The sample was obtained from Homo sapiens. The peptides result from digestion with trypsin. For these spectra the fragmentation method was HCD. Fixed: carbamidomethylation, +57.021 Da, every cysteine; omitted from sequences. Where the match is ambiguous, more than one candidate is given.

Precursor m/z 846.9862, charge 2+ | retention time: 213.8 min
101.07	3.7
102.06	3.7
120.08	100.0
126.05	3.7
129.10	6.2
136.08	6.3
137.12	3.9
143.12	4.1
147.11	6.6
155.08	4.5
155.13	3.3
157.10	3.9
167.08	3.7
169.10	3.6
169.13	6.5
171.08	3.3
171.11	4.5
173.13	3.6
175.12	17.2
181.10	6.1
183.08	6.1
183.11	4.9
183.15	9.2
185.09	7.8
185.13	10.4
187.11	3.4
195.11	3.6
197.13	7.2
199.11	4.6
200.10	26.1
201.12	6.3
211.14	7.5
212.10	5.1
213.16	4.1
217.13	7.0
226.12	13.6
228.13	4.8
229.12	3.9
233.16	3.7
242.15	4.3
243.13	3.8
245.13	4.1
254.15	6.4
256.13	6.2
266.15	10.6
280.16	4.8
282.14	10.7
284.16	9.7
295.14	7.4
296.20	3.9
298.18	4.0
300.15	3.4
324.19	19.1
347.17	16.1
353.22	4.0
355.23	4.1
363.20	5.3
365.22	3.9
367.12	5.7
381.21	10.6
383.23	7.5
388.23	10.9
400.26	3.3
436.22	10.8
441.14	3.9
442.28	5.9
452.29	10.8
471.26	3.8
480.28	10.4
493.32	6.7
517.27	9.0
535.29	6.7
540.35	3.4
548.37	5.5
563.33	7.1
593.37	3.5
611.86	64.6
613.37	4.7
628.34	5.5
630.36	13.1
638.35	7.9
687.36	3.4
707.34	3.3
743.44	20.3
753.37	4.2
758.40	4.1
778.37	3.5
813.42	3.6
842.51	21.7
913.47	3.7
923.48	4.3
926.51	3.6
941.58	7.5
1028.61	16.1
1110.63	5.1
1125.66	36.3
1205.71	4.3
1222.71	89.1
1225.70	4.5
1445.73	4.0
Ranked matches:
- (-17.03)-QVLFPPSVVLLEAAAR [0.99]
Modifications: cyclisation to pyroglutamate on the N-terminus | Elemental formula: C80H129N19O21 | Calculated mass: 1691.9610 Da | Error: -1.9 ppm | Share of listed intensity explained: 60% | Bond coverage: 11 of 15 | Protein's organism: Homo sapiens
Marked peaks: 120.08 (imm(F)), 1222.71 (y12), 611.86 (y12^2), 1125.66 (y11), 842.51 (y8), 743.44 (y7), 324.19 (b3), 175.12 (y1), 1028.61 (y10), 630.36 (y6), 388.23 (y4), 282.14 (PPS internal), 381.21 (PPSV internal), 266.15 (PSV-H2O internal), 480.28 (PPSVV internal), 284.16 (PSV internal), 517.27 (y5), 185.09 (PS internal), 383.23 (PSVV internal), 941.58 (y9), 563.33 (y11^2), 217.13 (FP-CO internal), 183.11 (a2), 245.13 (FP internal), 213.16 (VL internal), 157.10 (PS-CO internal), 296.20 (a3), 471.26 (b4), 243.13 (LE internal), 167.08 (PS-H2O internal), 101.07 (imm(Q)), 102.06 (imm(E)), 195.11 (PP internal), 169.10 (SV-H2O internal), 187.11 (SV internal)